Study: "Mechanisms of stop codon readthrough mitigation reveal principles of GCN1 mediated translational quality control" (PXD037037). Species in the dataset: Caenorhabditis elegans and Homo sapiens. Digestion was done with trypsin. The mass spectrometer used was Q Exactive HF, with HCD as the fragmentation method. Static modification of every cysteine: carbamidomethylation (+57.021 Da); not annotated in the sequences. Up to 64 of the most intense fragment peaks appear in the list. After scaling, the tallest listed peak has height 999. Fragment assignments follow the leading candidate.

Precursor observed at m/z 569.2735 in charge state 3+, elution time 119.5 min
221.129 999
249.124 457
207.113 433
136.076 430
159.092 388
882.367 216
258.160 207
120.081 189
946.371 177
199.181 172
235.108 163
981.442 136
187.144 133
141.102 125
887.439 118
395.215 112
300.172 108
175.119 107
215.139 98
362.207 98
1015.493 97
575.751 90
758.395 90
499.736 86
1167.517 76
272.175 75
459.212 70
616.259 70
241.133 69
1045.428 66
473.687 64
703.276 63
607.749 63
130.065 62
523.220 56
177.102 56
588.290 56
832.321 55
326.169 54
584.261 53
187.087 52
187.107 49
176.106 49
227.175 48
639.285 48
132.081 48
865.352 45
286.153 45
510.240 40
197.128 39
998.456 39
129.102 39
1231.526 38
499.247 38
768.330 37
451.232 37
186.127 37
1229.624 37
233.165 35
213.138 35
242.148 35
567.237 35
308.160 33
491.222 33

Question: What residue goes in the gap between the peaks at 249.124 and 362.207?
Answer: The two peaks differ by 113.083; this matches leucine or isoleucine (L/I), residue mass 113.084.

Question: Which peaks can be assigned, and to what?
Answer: 175.119 is y1 +R, 459.212 is y3 +HM(+15.99), 703.276 is y5 +ED, 832.321 is y6 +E, 946.371 is y7 +N, 473.687 is y7^2, 1045.428 is y8 +V, 523.220 is y8^2, 1231.526 is y9 +W, 616.259 is y9^2, 249.124 is b2 +TF, 362.207 is b3 +L, 395.215 is y3-64, 510.240 is y4-64, 639.285 is y5-64, 768.330 is y6-64, 882.367 is y7-64, 981.442 is y8-64, 491.222 is y8-64^2, 1167.517 is y9-64, 584.261 is y9-64^2, 607.749 is y9-17^2, 221.129 is a2, 199.181 is internal LI-28, 227.175 is internal LI, 258.160 is internal WV-28, 272.175 is internal IW-28, 286.153 is internal WV, 300.172 is internal IW, 120.081 is immonium F, 159.092 is immonium W

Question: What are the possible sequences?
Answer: TFLIWVNEEDHM(+15.99)R
Confidence in the match: high, 99%
Probable second peptide in the scan: AYELTLQEGLHFER (3+, m/z 569.29): 235.108 is b2, 451.232 is y3, 588.290 is y4, 758.395 is y6, 887.439 is y7, 1015.493 is y8, 1229.624 is y10